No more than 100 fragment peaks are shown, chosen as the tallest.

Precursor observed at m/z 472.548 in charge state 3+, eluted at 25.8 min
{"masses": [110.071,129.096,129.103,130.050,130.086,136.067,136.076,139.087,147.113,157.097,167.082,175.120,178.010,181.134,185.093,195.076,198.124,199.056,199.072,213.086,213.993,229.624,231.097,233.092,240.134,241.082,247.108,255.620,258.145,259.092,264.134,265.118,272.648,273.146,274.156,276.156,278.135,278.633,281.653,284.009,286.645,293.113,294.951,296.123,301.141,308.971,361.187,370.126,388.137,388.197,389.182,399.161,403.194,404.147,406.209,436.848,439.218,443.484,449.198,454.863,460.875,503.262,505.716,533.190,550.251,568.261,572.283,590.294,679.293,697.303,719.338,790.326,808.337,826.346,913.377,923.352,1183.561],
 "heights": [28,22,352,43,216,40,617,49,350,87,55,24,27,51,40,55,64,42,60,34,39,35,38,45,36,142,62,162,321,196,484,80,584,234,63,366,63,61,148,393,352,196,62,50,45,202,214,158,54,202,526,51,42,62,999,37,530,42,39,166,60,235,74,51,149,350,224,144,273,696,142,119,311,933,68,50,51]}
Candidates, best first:
1. KYNPSEEEYEK (prob. 99%)
Mods: none
Elemental formula: C62H90N14O24
Protein match: Phosphatidylinositol 4-phosphate 3-kinase C2 domain-containing subunit alpha (PIK3C2A, O00443)
Residues: 1217-1227
Taxon: Homo sapiens
Identified fragments: 406.209 b3 | 826.346 y6 | 697.303 y5 | 136.076 immonium Y | 439.218 y3 | 389.182 b3-NH3 | 276.156 y2 | 286.645 b5-H2O 2+ | 129.103 y1-H2O | 147.113 y1 | 568.261 y4 | 258.145 y2-H2O | 808.337 y6-H2O | 679.293 y5-H2O | 503.262 b4 | 572.283 b5-H2O | 130.086 y1-NH3 | 388.197 b3-H2O | 293.113 internal EY | 259.092 internal EE | 370.126 internal EEE-H2O | 550.251 y4-H2O | 590.294 b5 | 241.082 internal EE-H2O | 719.338 b6 | 157.097 internal PS-CO | 265.118 internal EY-CO | 505.716 y8 2+ | 913.377 y7 | 274.156 b2-H2O | 167.082 internal PS-H2O | 388.137 internal EEE | 185.093 internal PS | 231.097 internal EE-CO

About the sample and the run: Taxonomy: Homo sapiens. The proteins had been digested by trypsin. Ion dissociation was performed by HCD.